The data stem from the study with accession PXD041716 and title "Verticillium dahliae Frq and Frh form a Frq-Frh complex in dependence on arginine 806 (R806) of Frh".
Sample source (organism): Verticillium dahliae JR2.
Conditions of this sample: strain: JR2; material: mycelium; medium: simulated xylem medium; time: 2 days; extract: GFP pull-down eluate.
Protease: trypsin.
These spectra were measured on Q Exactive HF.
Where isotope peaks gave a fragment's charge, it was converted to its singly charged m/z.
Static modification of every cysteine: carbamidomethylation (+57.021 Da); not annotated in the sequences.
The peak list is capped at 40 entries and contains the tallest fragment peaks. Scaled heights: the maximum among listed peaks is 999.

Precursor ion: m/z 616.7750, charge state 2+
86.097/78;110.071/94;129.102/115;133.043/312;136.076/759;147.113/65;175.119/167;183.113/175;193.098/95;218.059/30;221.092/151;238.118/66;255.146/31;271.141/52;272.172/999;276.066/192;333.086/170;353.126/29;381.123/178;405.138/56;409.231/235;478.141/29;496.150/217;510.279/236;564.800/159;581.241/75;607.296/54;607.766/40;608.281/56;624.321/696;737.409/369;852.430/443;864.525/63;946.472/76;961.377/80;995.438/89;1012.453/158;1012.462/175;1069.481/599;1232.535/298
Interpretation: YGCDINTHPR - 0.99
Molecular formula: C51H77N17O17S | Backbone bonds with an ion: 9 of 9 | Precursor neutral mass: 1231.535 Da | Order not shown by the fragments: none
Fragment assignments:
86.097	immonium L/I
110.071	immonium H
133.043	immonium C(cam)
136.076	immonium Y
175.119	y1
193.098	a2
218.059	int GC
221.092	b2
255.146	y2-NH3
272.172	y2
276.066	int CD
333.086	int GCD
353.126	a3
381.123	b3
409.231	y3
478.141	b4-H2O
496.150	b4
510.279	y4
607.296	y5-NH3
607.766	precursor-H2O^2
624.321	y5
737.409	y6
852.430	y7
961.377	b8
995.438	y8-NH3
1012.462	y8
1069.481	y9